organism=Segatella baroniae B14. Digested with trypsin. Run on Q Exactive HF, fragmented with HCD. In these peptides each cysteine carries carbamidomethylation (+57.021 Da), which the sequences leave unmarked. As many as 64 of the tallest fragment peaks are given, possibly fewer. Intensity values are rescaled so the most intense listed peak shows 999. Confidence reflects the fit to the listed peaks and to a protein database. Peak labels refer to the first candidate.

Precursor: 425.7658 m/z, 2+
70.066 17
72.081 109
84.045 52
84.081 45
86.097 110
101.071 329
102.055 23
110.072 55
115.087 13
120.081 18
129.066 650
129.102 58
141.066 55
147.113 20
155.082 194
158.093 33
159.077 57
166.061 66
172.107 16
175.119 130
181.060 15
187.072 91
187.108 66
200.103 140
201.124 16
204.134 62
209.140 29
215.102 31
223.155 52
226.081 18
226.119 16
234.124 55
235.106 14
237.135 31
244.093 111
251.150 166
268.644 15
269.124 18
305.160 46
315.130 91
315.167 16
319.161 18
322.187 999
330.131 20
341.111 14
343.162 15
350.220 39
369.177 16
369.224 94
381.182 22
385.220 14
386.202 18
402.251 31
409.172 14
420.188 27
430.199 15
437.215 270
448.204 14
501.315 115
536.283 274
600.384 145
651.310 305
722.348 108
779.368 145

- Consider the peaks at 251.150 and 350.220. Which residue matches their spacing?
  The distance between the peaks is 99.070, which fits the residue mass of valine (V), 99.068.

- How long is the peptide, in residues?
  8 amino acid residues.

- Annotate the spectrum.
  m/z 251.150: b2
m/z 600.384: y6
m/z 175.119: y1
m/z 501.315: y5
m/z 86.097: immonium L/I
m/z 72.081: immonium V
m/z 369.224: y7++
m/z 110.072: immonium H
m/z 223.155: a2
m/z 350.220: b3
m/z 158.093: y1-NH3
m/z 402.251: y4
m/z 385.220: y4-NH3

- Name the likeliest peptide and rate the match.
  LHVVGGLR - firm, 99%
Likely interfering peptide: AGADVDFR (2+, m/z 425.71): b2 129.066, b3 200.103, b4 315.130, y2 322.187, y3 437.215, y4 536.283, y5 651.310, y6 722.348, y7 779.368